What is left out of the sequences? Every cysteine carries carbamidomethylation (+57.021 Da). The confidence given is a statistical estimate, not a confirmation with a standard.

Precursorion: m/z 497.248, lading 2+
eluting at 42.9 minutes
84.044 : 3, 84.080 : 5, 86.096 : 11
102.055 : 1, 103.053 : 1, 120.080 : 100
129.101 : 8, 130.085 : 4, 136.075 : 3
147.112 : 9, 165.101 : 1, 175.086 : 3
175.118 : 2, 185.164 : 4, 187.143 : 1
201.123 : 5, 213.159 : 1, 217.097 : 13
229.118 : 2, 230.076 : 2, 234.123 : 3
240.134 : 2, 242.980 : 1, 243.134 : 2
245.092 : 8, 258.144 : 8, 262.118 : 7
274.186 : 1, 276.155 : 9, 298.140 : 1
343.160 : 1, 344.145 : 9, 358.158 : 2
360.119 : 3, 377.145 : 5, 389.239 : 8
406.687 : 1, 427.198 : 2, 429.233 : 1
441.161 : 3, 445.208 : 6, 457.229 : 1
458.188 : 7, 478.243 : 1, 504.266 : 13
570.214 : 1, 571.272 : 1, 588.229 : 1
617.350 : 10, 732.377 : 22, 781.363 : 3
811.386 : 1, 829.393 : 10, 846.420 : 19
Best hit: FNDLDIEK (almost certain, 99%)
Modified residues: none
Molecular formula: C44H68N10O16
Calculated mass: 992.4815 Da
Share of listed intensity explained: 84%
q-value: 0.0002
Taxon: Pisum sativum
Observed mass: 992.481 Da
Order not shown by the fragments: none
Annotated peaks: y1 147.112; y2 276.155; y3 389.239; y4 504.266; y5 617.350; y6 732.377; y7 846.420; b2 262.118; b3 377.145; y1-H2O 129.101; y1-NH3 130.085; y2-H2O 258.144; y7-NH3 829.393; b2-NH3 245.092; b3-NH3 360.119; b5-NH3 588.229; a2 234.123; internal DL-CO 201.123; internal DL 229.118; internal ND 230.076; internal IE 243.134; internal NDL 343.160; internal DLD 344.145; internal DIE 358.158; internal DLDI 457.229; internal NDLD 458.188; immonium E-H2O 84.044; immonium K-NH3 84.080; immonium L/I 86.096; immonium E 102.055; immonium F 120.080

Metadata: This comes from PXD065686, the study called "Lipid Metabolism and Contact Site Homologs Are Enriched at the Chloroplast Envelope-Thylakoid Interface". Species of origin: Lathyrus oleraceus. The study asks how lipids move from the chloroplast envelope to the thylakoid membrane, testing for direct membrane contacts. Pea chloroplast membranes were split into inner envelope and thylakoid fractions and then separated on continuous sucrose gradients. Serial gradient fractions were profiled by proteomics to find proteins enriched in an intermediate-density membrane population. The sample: material: chloroplast membrane fraction; extract: sucrose gradient membrane fraction, in-gel tryptic digest. Proteolytic enzyme: trypsin. Spectrometer: Orbitrap Eclipse.